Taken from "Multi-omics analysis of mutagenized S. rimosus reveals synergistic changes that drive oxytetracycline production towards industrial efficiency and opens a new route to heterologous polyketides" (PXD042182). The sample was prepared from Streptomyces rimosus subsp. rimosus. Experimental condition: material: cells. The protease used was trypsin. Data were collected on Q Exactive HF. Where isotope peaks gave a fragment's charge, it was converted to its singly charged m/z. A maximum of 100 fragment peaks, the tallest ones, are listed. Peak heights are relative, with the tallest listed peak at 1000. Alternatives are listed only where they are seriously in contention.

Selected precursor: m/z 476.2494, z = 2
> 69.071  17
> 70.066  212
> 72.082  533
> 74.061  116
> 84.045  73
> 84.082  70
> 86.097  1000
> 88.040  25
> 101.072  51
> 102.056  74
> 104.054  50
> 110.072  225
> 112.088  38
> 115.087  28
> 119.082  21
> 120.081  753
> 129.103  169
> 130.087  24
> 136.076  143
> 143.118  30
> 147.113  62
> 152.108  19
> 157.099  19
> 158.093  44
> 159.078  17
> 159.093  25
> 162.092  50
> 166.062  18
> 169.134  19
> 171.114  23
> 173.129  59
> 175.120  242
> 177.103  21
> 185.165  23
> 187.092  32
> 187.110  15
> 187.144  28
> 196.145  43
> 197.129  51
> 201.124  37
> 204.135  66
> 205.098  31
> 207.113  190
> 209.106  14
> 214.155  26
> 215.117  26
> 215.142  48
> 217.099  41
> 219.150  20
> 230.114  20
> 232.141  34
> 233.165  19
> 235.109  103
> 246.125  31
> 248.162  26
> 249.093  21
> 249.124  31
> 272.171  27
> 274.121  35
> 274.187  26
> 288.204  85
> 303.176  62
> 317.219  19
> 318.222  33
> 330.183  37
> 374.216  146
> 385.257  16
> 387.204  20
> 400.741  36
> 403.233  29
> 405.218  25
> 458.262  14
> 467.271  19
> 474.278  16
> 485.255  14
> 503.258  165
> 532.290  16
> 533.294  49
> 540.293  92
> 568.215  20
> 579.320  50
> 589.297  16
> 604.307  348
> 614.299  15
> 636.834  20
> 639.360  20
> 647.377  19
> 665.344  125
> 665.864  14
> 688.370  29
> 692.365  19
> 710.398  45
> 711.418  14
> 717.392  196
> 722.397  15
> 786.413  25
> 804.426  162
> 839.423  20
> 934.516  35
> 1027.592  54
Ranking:
  FSLTEAAGR (confident)
Precursor error: +2.2 ppm; Intensity explained: 55%; Bonds covered: 8 of 8; Source protein: Daunorubicin/doxorubicin resistance ATP-binding protein DrrA (drrA16, A0ABY3Z9W8); Organism: Streptomyces rimosus; Residues whose order the peaks leave open: none
Identified fragments:
m/z 175.120: y1
m/z 232.141: y2
m/z 303.176: y3
m/z 374.216: y4
m/z 503.258: y5
m/z 604.307: y6
m/z 717.392: y7
m/z 804.426: y8
m/z 235.109: b2
m/z 158.093: y1-NH3
m/z 215.117: y2-NH3
m/z 786.413: y8-H2O
m/z 217.099: b2-H2O
m/z 330.183: b3-H2O
m/z 207.113: a2
m/z 173.129: int. SL-CO
m/z 187.144: int. LT-CO
m/z 197.129: int. LT-H2O
m/z 201.124: int. SL
m/z 215.142: int. LT
m/z 74.061: imm(T)
m/z 84.045: imm(E-H2O)
m/z 86.097: imm(L/I)
m/z 102.056: imm(E)
m/z 112.088: imm(R-NH3)
m/z 120.081: imm(F)